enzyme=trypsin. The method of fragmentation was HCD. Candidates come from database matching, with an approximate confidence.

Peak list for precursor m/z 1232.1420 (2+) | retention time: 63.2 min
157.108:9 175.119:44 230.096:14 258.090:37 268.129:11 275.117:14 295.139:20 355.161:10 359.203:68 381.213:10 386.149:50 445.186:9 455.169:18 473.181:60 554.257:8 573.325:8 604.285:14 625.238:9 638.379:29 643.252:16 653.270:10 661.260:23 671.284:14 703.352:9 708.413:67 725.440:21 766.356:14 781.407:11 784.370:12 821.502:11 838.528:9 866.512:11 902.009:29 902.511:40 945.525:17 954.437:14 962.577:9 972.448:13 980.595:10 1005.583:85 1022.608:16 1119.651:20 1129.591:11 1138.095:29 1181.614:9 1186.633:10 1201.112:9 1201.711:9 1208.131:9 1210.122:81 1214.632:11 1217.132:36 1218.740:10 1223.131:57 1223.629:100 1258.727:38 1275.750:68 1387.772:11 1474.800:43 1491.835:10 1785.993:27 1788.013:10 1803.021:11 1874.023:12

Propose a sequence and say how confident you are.
TSPC[Carbamidomethyl]QSPTISEGPVPSLPIRPSR
How sure: very strong, 99%

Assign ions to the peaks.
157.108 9 y(1)-18
175.119 44 y(1)
230.096 14 internal PC[Carbamidomethyl]-28
258.090 37 internal PC[Carbamidomethyl]
268.129 11 b(3)-18
275.117 14 ?
295.139 20 ?
355.161 10 ?
359.203 68 y(3)
381.213 10 internal PVPS
386.149 50 internal PC[Carbamidomethyl]Q
445.186 9 ?
455.169 18 ?
473.181 60 internal SPC[Carbamidomethyl]Q
554.257 8 ?
573.325 8 ?
604.285 14 ?
625.238 9 ?
638.379 29 y(12)^2
643.252 16 b(6)-18
653.270 10 ?
661.260 23 b(6)
671.284 14 internal PC[Carbamidomethyl]QSPT
703.352 9 ?
708.413 67 y(6)-17
725.440 21 y(6)
766.356 14 ?
781.407 11 ?
784.370 12 ?
821.502 11 y(7)-17
838.528 9 y(7)
866.512 11 ?
902.009 29 y(17)^2
902.511 40 y(17)^2 isotope
945.525 17 y(18)^2
954.437 14 b(9)-18
962.577 9 ?
972.448 13 b(9)
980.595 10 ?
1005.583 85 y(9)-17
1022.608 16 y(9)
1119.651 20 ?
1129.591 11 y(21)-17^2
1138.095 29 y(21)^2
1181.614 9 y(22)^2
1186.633 10 ?
1201.112 9 ?
1201.711 9 y(11)-17
1208.131 9 ?
1210.122 81 ?
1214.632 11 ?
1217.132 36 ?
1218.740 10 y(11)
1223.131 57 prec-18^2
1223.629 100 prec-17^2
1258.727 38 y(12)-17
1275.750 68 y(12)
1387.772 11 y(13)-17
1474.800 43 y(14)-17
1491.835 10 y(14)
1785.993 27 y(17)-17
1788.013 10 ?
1803.021 11 y(17)
1874.023 12 ?